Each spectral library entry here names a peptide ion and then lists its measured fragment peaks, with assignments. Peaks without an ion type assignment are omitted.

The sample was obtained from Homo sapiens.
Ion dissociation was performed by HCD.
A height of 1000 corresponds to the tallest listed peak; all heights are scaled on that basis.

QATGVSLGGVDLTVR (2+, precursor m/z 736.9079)
#1 <p m="101.071" h="170"/> [a1]
#2 <p m="159.076" h="65"/> [int TG]
#3 <p m="172.107" h="193"/> [a2]
#4 <p m="175.119" h="150"/> [y1]
#5 <p m="182.092" h="125"/> [b2-H2O]
#6 <p m="200.102" h="246"/> [b2]
#7 <p m="201.122" h="71"/> [int SL]
#8 <p m="215.138" h="76"/> [int LT]
#9 <p m="284.122" h="110"/> [b3-NH3]
#10 <p m="301.151" h="77"/> [b3]
#11 <p m="340.160" h="100"/> [b4-H2O]
#12 <p m="341.145" h="236"/> [b4-NH3]
#13 <p m="429.244" h="84"/> [a5]
#14 <p m="439.229" h="131"/> [b5-H2O]
#15 <p m="440.211" h="162"/> [b5-NH3]
#16 <p m="457.239" h="110"/> [b5]
#17 <p m="488.318" h="266"/> [y4]
#18 <p m="603.348" h="98"/> [y5]
#19 <p m="727.899" h="423"/> [prec-H2O 2+]
#20 <p m="759.434" h="185"/> [y7]
#21 <p m="816.455" h="851"/> [y8]
#22 <p m="929.539" h="321"/> [y9]
#23 <p m="967.490" h="84"/> [b11-H2O]
#24 <p m="1016.571" h="1000"/> [y10]
#25 <p m="1115.637" h="92"/> [y11]
#26 <p m="1172.663" h="247"/> [y12]
#27 <p m="1273.707" h="263"/> [y13]
Certainty: near certain

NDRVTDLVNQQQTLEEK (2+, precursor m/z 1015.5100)
#1 <p m="101.071" h="72"/> [immonium Q]
#2 <p m="129.102" h="378"/> [y1-H2O]
#3 <p m="130.086" h="155"/> [y1-NH3]
#4 <p m="147.112" h="274"/> [y1]
#5 <p m="187.144" h="150"/> [int TL-CO]
#6 <p m="215.138" h="198"/> [int TL]
#7 <p m="243.134" h="64"/> [int LE]
#8 <p m="257.124" h="68"/> [int QQ]
#9 <p m="258.144" h="413"/> [y2-H2O]
#10 <p m="276.155" h="548"/> [y2]
#11 <p m="386.178" h="140"/> [b3]
#12 <p m="387.186" h="436"/> [y3-H2O]
#13 <p m="405.197" h="308"/> [y3]
#14 <p m="485.246" h="111"/> [b4]
#15 <p m="518.281" h="313"/> [y4]
#16 <p m="586.295" h="173"/> [b5]
#17 <p m="619.328" h="390"/> [y5]
#18 <p m="701.320" h="1000"/> [b6]
#19 <p m="706.343" h="72"/> [b12 2+]
#20 <p m="730.359" h="94"/> [y6-NH3]
#21 <p m="747.390" h="169"/> [y6]
#22 <p m="747.866" h="104"/> [b13-H2O 2+]
#23 <p m="748.365" h="158"/> [b13-NH3 2+]
#24 <p m="756.870" h="109"/> [b13 2+]
#25 <p m="757.375" h="114"/> [b13 2+ 13C]
#26 <p m="814.403" h="351"/> [b7]
#27 <p m="875.448" h="129"/> [y7]
#28 <p m="885.479" h="85"/> [a8]
#29 <p m="900.975" h="293"/> [y15 2+]
#30 <p m="913.472" h="760"/> [b8]
#31 <p m="985.488" h="64"/> [y8-H2O]
#32 <p m="1003.501" h="80"/> [y8]
#33 <p m="1006.506" h="367"/> [prec-H2O 2+]
#34 <p m="1006.998" h="898"/> [prec-NH3 2+]
#35 <p m="1027.513" h="246"/> [b9]
#36 <p m="1100.529" h="69"/> [y9-NH3]
#37 <p m="1117.545" h="310"/> [y9]
#38 <p m="1155.575" h="298"/> [b10]
#39 <p m="1216.615" h="97"/> [y10]
#40 <p m="1283.632" h="277"/> [b11]
#41 <p m="1329.698" h="368"/> [y11]
#42 <p m="1411.691" h="232"/> [b12]
#43 <p m="1512.748" h="143"/> [b13]
#44 <p m="1597.837" h="69"/> [a14]
#45 <p m="1625.815" h="157"/> [b14]
#46 <p m="1754.864" h="229"/> [b15]
Certainty: near certain